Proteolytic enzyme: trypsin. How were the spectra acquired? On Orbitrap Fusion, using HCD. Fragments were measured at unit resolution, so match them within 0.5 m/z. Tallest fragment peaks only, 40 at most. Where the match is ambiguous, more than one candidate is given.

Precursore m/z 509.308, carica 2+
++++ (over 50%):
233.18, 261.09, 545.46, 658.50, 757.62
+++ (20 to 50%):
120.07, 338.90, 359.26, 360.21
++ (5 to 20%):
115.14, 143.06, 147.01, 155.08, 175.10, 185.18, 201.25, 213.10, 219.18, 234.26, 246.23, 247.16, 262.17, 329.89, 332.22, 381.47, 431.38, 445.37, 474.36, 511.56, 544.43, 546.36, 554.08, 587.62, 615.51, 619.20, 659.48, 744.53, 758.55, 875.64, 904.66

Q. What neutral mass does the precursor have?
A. 1016.601 Da, from (m/z − 1.00728) × 2.

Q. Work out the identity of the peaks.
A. 120.07 [imm(F)] | 175.10 [y1+] | 233.18 [a2+] | 246.23 [y2+] | 261.09 [b2+] | 329.89 [y6++] | 332.22 [a3+] | 359.26 [y3+] | 445.37 [a4+] | 474.36 [y4+] | 544.43 [b5+] | 545.46 [y5+] | 546.36 [y5+ M+1] | 658.50 [y6+] | 744.53 [a7+] | 757.62 [y7+] | 758.55 [y7+ M+1] | 904.66 [y8+]

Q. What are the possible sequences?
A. LFVLADLAR
Estimated confidence: confident
Not ruled out: -

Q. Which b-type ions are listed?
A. b2 and b5.

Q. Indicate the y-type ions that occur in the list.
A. y1, y2, y3, y4, y5, y6, y7 and y8.

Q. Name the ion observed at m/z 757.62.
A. The peak at m/z 757.62 is y7+: the last 7 residues (VLADLAR), charge 1+.